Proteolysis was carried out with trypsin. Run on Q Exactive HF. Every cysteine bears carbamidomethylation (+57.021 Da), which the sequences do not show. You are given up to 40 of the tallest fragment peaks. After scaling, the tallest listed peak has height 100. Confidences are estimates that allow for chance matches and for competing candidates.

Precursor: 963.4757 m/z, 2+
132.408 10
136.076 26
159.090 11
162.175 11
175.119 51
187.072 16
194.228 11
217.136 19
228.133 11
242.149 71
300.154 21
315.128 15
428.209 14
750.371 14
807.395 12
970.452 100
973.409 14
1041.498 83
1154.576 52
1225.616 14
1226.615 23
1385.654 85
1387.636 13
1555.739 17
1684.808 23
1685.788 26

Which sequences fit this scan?
IQEGICALAGYGEIFER - almost certain

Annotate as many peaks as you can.
970.45 -> y8, 1385.65 -> y12, 1041.50 -> y9, 242.15 -> b2, 1154.58 -> y10, 175.12 -> y1, 1685.79 -> y15 M+1, 136.08 -> imm(Y), 1684.81 -> y15, 300.15 -> EGI internal, 1555.74 -> y14, 187.07 -> EG internal, 315.13 -> QEG internal, 1225.62 -> y11, 750.37 -> y6, 428.21 -> b4

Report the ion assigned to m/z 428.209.
m/z 428.209 is due to b4, that is, the first 4 residues (IQEG), charge 1+.

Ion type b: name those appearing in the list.
b2 and b4.